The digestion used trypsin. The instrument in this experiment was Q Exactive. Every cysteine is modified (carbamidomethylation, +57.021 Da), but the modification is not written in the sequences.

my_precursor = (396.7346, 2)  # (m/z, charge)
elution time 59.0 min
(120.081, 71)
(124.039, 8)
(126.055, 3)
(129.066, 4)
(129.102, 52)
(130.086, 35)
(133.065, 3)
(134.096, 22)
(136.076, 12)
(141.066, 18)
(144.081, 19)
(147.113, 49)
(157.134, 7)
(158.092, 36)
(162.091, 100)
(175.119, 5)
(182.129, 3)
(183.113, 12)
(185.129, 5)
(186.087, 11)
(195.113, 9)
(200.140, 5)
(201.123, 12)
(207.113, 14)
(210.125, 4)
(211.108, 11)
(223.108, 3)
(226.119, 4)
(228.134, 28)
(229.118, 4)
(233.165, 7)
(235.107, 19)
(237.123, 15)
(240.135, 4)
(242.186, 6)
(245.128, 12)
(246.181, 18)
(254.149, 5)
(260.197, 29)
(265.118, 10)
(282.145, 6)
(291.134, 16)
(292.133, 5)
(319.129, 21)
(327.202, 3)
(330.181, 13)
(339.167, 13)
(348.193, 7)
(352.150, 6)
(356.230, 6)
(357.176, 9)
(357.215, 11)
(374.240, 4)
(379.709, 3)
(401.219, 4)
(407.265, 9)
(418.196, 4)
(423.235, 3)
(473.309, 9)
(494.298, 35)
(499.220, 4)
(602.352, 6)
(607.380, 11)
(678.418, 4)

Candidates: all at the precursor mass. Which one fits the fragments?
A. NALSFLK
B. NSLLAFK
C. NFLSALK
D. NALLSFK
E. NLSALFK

Best fit: A

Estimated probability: 99%
Labelled peaks: 120.081 [imm. F], 129.102 [y1-18], 130.086 [y1-17], 147.113 [y1], 158.092 [a2], 186.087 [b2], 242.186 [y2-18], 260.197 [y2], 282.145 [b3-17], 330.181 [internal LSF-18], 348.193 [internal LSF], 407.265 [y3], 494.298 [y4], 607.380 [y5], 678.418 [y6]